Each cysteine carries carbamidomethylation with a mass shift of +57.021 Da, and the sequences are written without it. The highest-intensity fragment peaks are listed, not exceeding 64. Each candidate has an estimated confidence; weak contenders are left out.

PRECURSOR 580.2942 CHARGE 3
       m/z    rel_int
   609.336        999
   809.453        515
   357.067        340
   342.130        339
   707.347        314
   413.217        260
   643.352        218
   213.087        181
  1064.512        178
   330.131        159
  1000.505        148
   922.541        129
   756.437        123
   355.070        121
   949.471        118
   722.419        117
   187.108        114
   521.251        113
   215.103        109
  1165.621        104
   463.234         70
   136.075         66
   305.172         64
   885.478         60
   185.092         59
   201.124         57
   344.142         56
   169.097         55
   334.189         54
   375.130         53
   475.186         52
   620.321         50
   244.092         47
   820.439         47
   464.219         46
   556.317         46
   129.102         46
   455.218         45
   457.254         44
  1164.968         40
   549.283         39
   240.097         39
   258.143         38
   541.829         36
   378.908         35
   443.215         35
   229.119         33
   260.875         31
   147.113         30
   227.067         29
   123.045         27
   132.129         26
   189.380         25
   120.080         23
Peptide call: VDDLMDQLSIPVHEK (0.99)
Theoretical neutral mass: 1737.8607 Da
Intensity explained: 49%
Bonds covered: 10 of 14
Precursor neutral mass: 1737.861 Da
Peak annotations: 129.102 y1-H2O, 147.113 y1, 187.108 a2, 201.124 int(LS), 215.103 b2, 229.119 int(DL), 244.092 int(DQ), 258.143 y2-H2O, 305.172 y5^2, 330.131 b3, 334.189 int(PVH), 413.217 y3, 443.215 b4, 463.234 int(PVHE), 475.186 int(DDLM), 609.336 y5, 722.419 y6, 809.453 y7, 922.541 y8, 1165.621 y10

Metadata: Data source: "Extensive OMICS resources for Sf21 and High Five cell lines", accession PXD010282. The study covers Spodoptera frugiperda and Trichoplusia ni. Experimental condition: strain: High Five; material: cells; extract: tryptic peptides, high pH reversed-phase prefractionated; method: MaxQuant Andromeda peak list, HCD FTMS. The protease here was trypsin. Fragment peaks have been charge-reduced to 1+ wherever their charge could be determined.